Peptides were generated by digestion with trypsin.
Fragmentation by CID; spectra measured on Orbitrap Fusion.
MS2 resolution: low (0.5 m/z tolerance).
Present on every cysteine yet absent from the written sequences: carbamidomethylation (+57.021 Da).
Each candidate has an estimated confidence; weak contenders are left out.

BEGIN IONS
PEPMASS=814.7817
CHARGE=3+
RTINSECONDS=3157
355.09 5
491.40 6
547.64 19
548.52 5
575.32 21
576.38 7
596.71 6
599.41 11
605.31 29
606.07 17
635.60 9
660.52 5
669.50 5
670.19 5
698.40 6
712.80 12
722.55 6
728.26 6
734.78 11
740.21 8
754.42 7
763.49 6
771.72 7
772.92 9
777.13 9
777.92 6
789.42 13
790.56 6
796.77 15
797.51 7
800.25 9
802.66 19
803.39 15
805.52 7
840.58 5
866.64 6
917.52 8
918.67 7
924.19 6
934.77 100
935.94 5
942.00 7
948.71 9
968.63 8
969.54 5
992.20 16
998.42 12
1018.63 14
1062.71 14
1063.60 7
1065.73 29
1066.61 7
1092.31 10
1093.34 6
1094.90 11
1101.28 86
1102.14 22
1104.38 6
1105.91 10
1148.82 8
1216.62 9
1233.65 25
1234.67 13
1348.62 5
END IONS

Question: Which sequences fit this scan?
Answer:
1) LKAFDHRLIDQSTQEIVETAK (high)

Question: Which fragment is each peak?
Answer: 491.40 is b(8)^2; 547.64 is y(5); 548.52 is y(5)+i; 575.32 is b(5); 576.38 is b(5)+i; 605.31 is b(10)^2; 669.50 is b(11)^2; 722.55 is y(13)-18^2; 734.78 is y(19)^3; 763.49 is b(13)^2; 789.42 is y(7); 790.56 is y(7)+i; 917.52 is y(8); 934.77 is y(16)^2; 948.71 is b(16)^2; 992.20 is y(17)^2; 998.42 is b(17)^2; 1018.63 is y(9); 1062.71 is b(18)^2; 1065.73 is y(18)^2; 1092.31 is y(19)-18^2; 1094.90 is b(9); 1101.28 is y(19)^2; 1105.91 is y(10); 1148.82 is b(20)^2; 1233.65 is y(11); 1234.67 is y(11)+i; 1348.62 is y(12)

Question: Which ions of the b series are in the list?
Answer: b5, b8, b9, b10, b11, b13, b16, b17, b18 and b20.

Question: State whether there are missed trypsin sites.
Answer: Yes, 2; the enzyme did not cut after K2 and R7.

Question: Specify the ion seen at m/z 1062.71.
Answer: m/z 1062.71 is assigned as b(18)^2, that is, the first 18 residues (LKAFDHRLIDQSTQEIVE), charge 2+.